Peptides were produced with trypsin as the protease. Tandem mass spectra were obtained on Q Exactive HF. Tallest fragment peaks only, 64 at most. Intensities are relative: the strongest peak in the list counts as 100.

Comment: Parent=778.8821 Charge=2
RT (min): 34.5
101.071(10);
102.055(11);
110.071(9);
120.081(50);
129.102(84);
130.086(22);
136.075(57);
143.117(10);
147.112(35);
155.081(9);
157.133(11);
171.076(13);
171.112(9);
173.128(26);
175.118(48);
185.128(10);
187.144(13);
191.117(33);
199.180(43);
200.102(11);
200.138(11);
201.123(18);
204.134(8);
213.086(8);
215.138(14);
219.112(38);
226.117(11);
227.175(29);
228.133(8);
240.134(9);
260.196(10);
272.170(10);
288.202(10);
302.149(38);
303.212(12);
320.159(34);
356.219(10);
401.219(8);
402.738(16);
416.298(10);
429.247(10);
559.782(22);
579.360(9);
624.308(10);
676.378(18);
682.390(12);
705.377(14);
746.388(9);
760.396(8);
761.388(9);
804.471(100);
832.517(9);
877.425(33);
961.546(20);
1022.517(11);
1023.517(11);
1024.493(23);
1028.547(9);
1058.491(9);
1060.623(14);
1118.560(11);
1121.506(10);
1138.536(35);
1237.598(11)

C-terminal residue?
Lysine [K].

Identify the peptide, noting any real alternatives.
AFTVNFGDTEEAKK
Confidence: 99%
Also possible: n/a

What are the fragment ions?
- 102.055: immonium E
- 120.081: immonium F
- 129.102: y1-H2O
- 130.086: y1-NH3
- 147.112: y1
- 191.117: a2
- 219.112: b2
- 302.149: b3-H2O
- 320.159: b3
- 401.219: b4-H2O
- 705.377: y6
- 877.425: y8
- 1024.493: y9
- 1121.506: y10-NH3
- 1138.536: y10
- 1237.598: y11